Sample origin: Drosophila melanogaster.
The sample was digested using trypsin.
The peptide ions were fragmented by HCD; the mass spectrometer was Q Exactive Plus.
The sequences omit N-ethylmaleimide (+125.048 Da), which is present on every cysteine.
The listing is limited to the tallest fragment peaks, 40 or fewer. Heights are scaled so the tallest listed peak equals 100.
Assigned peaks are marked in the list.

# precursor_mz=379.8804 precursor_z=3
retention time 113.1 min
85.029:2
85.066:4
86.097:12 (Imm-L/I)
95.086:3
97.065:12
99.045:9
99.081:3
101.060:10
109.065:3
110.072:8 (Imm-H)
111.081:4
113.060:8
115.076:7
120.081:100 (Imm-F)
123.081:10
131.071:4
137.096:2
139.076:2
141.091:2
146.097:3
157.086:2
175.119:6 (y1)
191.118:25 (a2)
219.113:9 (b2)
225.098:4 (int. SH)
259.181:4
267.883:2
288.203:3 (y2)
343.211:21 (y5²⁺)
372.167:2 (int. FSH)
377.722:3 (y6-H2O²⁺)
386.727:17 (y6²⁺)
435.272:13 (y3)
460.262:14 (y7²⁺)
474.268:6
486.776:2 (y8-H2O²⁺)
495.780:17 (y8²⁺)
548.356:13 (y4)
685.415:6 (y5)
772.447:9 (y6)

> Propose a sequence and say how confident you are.
1) FAFSHLFLR (prob. 99%)

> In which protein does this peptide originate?
SD02261p (Trpml, Q9VW35), residues 153 to 161.

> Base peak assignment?
The ion Imm-F accounts for m/z 120.081: the immonium ion of phenylalanine.

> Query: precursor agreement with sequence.
The error is +5.5 ppm, given a calculated m/z of 379.8783.

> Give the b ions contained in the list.
b2.